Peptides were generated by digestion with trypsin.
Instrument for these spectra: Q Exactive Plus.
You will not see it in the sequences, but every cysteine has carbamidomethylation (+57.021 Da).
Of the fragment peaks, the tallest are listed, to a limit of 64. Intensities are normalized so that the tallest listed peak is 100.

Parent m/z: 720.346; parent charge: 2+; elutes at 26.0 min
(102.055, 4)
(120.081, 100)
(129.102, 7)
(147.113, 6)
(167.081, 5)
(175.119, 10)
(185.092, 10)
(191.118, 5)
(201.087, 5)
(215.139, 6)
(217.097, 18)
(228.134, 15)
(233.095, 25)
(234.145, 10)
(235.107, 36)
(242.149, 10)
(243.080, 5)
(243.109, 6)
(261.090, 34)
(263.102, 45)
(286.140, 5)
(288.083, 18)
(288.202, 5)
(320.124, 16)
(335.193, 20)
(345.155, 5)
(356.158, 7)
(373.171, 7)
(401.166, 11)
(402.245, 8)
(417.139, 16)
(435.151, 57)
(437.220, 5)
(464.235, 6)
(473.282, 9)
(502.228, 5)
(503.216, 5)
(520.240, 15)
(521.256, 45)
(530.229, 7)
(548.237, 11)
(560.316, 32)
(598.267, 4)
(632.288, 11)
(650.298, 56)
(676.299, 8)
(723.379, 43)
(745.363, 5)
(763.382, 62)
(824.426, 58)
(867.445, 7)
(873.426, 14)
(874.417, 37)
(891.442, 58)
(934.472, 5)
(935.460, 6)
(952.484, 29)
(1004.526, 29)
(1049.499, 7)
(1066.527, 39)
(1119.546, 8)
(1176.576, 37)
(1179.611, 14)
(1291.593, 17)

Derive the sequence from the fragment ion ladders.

In neutral form, the 2+ precursor at m/z 720.346 has a mass of 1438.677 Da.

y series | from C-terminus | start H2O + H+ (19.018):
y1 175.119: +156.101 = R
y2 288.202: +113.083 = L/I
y3 402.245: +114.043 = N
y4 473.282: +71.037 = A
y5 560.316: +87.034 = S
y6 723.379: +163.063 = Y
y7 824.426: +101.047 = T
y8 952.484: +128.058 = Q
y9 1066.527: +114.043 = N
y10 1179.611: +113.084 = L/I
MH+ - last y ion: 260.07 = perhaps E + M (order unknown)

Sequence with mass gaps: <gap 260.07>LNQTYSANLR. L is written for L/I.

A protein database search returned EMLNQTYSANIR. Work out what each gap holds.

EM weighs 260.083, for the gap of 260.07.
Calculated mass 1438.687 Da; observed 1438.677 Da.

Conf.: 0.90
Annotated peaks: 175.12 y1 | 288.20 y2 | 402.25 y3 | 473.28 y4 | 560.32 y5 | 723.38 y6 | 824.43 y7 | 952.48 y8 | 1066.53 y9 | 1179.61 y10 | 261.09 b2 | 934.47 y8-H2O | 935.46 y8-NH3 | 1049.50 y9-NH3 | 243.08 b2-H2O | 598.27 b5-H2O | 102.06 a1 | 233.10 a2